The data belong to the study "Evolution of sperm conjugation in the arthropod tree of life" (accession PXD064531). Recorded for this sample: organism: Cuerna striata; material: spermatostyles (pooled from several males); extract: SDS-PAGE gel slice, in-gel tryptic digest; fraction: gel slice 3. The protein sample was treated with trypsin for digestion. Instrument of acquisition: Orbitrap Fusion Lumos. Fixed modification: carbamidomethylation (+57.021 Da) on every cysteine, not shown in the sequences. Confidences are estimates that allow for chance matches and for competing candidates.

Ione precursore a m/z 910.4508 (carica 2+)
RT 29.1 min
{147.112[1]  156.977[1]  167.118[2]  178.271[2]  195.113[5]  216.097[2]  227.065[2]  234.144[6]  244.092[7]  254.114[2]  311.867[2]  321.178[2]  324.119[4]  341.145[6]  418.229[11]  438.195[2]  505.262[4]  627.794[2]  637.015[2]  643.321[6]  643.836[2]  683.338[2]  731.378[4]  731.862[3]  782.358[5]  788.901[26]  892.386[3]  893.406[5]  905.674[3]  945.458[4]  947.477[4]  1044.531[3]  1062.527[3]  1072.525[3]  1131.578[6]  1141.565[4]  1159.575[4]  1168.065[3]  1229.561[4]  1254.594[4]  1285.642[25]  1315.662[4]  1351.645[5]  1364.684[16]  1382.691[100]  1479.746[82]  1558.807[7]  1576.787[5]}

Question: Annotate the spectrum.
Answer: 147.112 (y1); 167.118 (int(PP-CO)); 195.113 (int(PP)); 216.097 (a2); 227.065 (b2-NH3); 234.144 (y2); 244.092 (b2); 321.178 (y3); 324.119 (b3-NH3); 341.145 (b3); 418.229 (y4); 438.195 (b4); 505.262 (y5); 643.321 (y13++); 683.338 (y14-NH3++); 731.378 (y15-H2O++); 731.862 (y15-NH3++); 788.901 (y16++); 945.458 (y10); 1285.642 (y13); 1364.684 (y14-H2O); 1382.691 (y14); 1479.746 (y15); 1558.807 (y16-H2O); 1576.787 (y16)

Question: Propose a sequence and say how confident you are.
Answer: QDPPPPSRPSAGQSPSSK
Reliability: 0.99

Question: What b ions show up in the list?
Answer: b2, b3 and b4.